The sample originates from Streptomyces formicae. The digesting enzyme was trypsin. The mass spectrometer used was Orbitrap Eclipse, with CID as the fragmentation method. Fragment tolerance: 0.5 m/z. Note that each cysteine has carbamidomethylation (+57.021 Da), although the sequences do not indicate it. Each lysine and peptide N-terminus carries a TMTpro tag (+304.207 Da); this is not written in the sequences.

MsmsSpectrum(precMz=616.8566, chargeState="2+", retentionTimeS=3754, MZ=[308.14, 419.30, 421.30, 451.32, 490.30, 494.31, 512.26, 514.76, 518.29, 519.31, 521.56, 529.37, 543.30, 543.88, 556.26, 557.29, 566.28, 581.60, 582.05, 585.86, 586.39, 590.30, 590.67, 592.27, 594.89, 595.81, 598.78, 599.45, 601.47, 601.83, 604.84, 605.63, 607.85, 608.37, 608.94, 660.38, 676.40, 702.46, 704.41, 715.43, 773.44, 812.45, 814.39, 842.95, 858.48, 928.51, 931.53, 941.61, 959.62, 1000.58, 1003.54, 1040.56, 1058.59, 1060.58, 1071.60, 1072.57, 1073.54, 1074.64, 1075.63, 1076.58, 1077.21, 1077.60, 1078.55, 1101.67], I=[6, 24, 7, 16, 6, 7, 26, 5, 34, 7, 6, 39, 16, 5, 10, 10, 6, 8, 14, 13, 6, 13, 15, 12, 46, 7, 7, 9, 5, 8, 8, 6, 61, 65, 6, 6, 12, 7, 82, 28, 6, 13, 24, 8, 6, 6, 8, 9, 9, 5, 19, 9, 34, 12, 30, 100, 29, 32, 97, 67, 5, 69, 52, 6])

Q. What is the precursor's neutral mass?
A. The value is 1231.699 Da, the product of (m/z − 1.00728) and 2.

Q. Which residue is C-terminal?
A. Arginine, symbol R.

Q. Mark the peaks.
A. y5 at 529.37, y6 +W at 715.43, y7 +V at 814.39, b1 +N at 419.30, b2 +V at 518.29, b3 +W at 704.41, b5 +PG at 858.48, b6 +T at 959.62, b7 +V at 1058.59, y5-NH3 at 512.26, b6-H2O at 941.61, b7-H2O at 1040.56, a2 at 490.30, a3 at 676.40, a4 at 773.44, a6 at 931.53, prec-H2O²⁺ at 607.85, b2 iso1 at 519.31

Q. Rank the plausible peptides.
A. NVWPGTVR
Confidence: 99%